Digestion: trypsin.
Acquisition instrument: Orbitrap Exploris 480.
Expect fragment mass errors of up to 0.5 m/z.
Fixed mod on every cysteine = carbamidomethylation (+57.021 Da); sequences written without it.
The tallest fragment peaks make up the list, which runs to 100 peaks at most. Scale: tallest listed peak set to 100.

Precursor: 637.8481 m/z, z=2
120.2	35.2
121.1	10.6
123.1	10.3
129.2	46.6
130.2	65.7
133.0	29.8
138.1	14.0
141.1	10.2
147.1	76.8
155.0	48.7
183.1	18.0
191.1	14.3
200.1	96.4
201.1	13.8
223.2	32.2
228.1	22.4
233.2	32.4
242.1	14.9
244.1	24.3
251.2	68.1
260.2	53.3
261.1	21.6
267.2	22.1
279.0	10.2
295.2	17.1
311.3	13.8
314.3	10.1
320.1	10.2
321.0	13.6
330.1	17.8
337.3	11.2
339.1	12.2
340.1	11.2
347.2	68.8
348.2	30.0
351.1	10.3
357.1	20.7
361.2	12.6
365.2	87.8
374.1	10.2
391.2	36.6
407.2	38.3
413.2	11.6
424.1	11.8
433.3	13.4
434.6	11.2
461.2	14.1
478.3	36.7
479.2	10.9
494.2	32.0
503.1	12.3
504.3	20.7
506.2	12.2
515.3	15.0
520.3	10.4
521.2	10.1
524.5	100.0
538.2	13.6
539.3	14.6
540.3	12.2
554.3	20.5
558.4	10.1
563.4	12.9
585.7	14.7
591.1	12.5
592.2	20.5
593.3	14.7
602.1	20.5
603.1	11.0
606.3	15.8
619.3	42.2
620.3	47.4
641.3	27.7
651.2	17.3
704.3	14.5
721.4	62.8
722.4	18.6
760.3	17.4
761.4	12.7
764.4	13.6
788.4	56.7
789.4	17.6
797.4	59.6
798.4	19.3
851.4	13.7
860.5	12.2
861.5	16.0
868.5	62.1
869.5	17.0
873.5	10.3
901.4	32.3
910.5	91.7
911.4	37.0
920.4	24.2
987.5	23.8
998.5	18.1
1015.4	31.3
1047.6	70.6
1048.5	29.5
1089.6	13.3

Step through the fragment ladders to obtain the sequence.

For precursor m/z 637.8481 and charge 2+: neutral mass 1273.682 Da.

Take water plus a proton (19.018) as the start and read the y series from the C-terminus:
y1 147.1: +128.1 = K/Q
y2 260.2: +113.1 = L/I
y3 407.2: +147.0 = F
y4 554.3: +147.1 = F
y6 797.4: +243.1 = a mass that would fit D + K/Q, or E + N, or G + W, or R + S
y7 910.5: +113.1 = L/I
y8 1047.6: +137.1 = H
Last y ion to MH+: 227.1 = a mass that would fit A + R, or K/Q + V, or L/I + N

Start at 1.007 (a proton) and follow the b series from the N-terminus:
b2 228.1: +227.1 = a mass that would fit A + R, or K/Q + V, or L/I + N
b3 365.2: +137.1 = H
b4 478.3: +113.1 = L/I
b6 721.4: +243.1 = a mass that would fit D + K/Q, or E + N, or G + W, or R + S
b7 868.5: +147.1 = F
b8 1015.4: +146.9 = F
Delta (MH+ - H2O - last b): 241.3 = a mass that would fit K/Q + L/I

The steps fix (227.1 Da)HL(243.1 Da)FFL(K/Q), where a mass stands for residues that they leave open. L stands for leucine or isoleucine, which have the same mass.

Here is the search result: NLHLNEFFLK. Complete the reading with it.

227.1 Da is NL, whose residues add up to 227.127.
243.1 Da is NE, whose residues add up to 243.086.
Calculated mass 1273.682 Da; observed 1273.682 Da.

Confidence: confident
Fragment matches:
y1 147.1
y2 260.2
y3 407.2
y4 554.3
y6 797.4
y7 910.5
y8 1047.6
y8^2 524.5
b2 228.1
b3 365.2
b4 478.3
b6 721.4
b7 868.5
b8 1015.4
y1-H2O 129.2
y2-H2O 242.1
b3-H2O 347.2
b4-NH3 461.2
b6-NH3 704.3
b7-NH3 851.4
b8-NH3 998.5
a2 200.1
a3 337.3
imm F 120.2
b4 M+1 479.2
b6 M+1 722.4
y6 M+1 798.4
b7 M+1 869.5
y7 M+1 911.4
y8 M+1 1048.5